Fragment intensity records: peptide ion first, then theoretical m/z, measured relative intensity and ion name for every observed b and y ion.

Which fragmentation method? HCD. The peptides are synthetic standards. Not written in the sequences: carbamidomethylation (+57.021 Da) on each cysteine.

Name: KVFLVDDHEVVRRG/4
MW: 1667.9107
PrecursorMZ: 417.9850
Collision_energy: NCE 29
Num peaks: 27
228.171 30 b2
232.140 10 y2
284.831 210 y7+++
293.693 50 y5++
323.174 270 y8+++
358.214 250 y6++
361.516 60 y9+++
361.854 40 b9+++
375.239 60 b3
394.539 80 y10+++
394.877 30 b10+++
409.226 60 b7++
426.744 799 y7++
432.234 40 y11+++
481.256 50 y12+++
484.257 410 y8++
488.323 160 b4
514.279 10 y13+++
541.771 919 y9++
542.277 450 b9++
586.378 20 y5
587.392 20 b5
591.305 999 y10++
591.811 549 b10++
647.847 619 y11++
702.419 20 b6
721.381 230 y12++

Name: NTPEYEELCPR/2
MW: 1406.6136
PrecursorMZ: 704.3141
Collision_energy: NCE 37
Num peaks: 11
175.119 100 y1
216.098 170 b2
272.172 260 y2
432.202 200 y3
545.286 330 y4
596.769 80 y9++
674.329 370 y5
803.372 500 y6
966.435 999 y7
1095.478 480 y8
1192.530 739 y9

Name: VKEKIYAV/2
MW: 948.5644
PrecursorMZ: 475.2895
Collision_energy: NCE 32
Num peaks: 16
118.086 795 y1
189.123 738 y2
228.171 272 b2
299.700 57 b5++
352.187 125 y3
357.213 136 b3
416.750 204 b7++
425.755 999 y7++
465.271 68 y4
485.308 159 b4
593.366 216 y5
598.392 159 b5
722.408 919 y6
761.456 307 b6
832.493 443 b7
850.503 522 y7

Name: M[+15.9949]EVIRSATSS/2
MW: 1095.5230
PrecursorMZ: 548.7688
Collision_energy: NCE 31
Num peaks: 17
106.050 230 y1
193.082 789 y2
277.085 589 b2
294.130 160 y3
366.689 130 b6++
376.154 659 b3
402.208 230 b7++
452.731 420 b8++
496.247 100 b9++
608.300 450 y6
645.339 110 b5
721.384 999 y7
803.408 430 b7
820.452 869 y8
904.456 559 b8
949.495 190 y9
991.488 100 b9